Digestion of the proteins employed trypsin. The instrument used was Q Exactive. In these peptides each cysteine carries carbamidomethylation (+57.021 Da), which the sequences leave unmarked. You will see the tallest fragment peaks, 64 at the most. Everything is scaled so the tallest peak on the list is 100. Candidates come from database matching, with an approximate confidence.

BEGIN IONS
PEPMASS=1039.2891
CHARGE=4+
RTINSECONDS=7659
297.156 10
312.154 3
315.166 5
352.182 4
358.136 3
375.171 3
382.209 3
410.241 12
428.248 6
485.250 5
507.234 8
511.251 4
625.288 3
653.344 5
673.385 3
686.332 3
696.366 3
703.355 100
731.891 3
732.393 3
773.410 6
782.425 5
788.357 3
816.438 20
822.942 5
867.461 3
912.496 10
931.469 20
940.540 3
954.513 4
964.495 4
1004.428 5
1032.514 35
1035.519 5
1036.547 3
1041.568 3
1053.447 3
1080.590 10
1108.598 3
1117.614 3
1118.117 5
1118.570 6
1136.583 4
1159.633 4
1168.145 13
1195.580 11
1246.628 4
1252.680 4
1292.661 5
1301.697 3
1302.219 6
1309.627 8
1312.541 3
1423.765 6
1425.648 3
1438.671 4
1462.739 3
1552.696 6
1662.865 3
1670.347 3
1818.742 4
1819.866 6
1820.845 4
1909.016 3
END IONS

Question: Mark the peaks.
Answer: 507.23 [y4]; 703.36 [y6 +PV]; 352.18 [y6^2]; 816.44 [y7 +I]; 931.47 [y8 +D]; 1032.51 [y9 +T]; 1195.58 [y10 +Y]; 1309.63 [y11 +N]; 1438.67 [y12 +E]; 1552.70 [y13 +N]; 1819.87 [y16 +PAV]; 1246.63 [y23^2]; 315.17 [b3 +VQS]; 428.25 [b4 +I]; 912.50 [b8]; 1080.59 [b10 +PA]; 1292.66 [b12 +PD]; 696.37 [b13^2 +V]; 731.89 [b14^2 +A]; 782.43 [b15^2 +T]; 1662.87 [b16 +V]; 867.46 [b17^2 +A]; 1117.61 [b22^2]; 1168.15 [b23^2 +T]; 1301.70 [b26^2 +PAV]; 686.33 [y6-NH3]; 297.16 [b3-H2O]; 410.24 [b4-H2O]; 1159.63 [b11-H2O]; 773.41 [b15-H2O^2]; 822.94 [b16-H2O^2]; 1108.60 [b22-H2O^2]; 312.15 [int PDV]; 358.14 [int NEN]; 382.21 [int PAVN]; 485.25 [int PKQM]; 511.25 [int PAVNE]; 653.34 [int PKQMPA]; 732.39 [b14^2 iso1]; 1118.12 [b22^2 iso1]

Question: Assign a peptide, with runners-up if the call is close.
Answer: VQSIPKQMPAPDVATVAATSKLTPAVNENYTDIPVSNMR
Posterior probability: 0.99
Runners-up: nothing close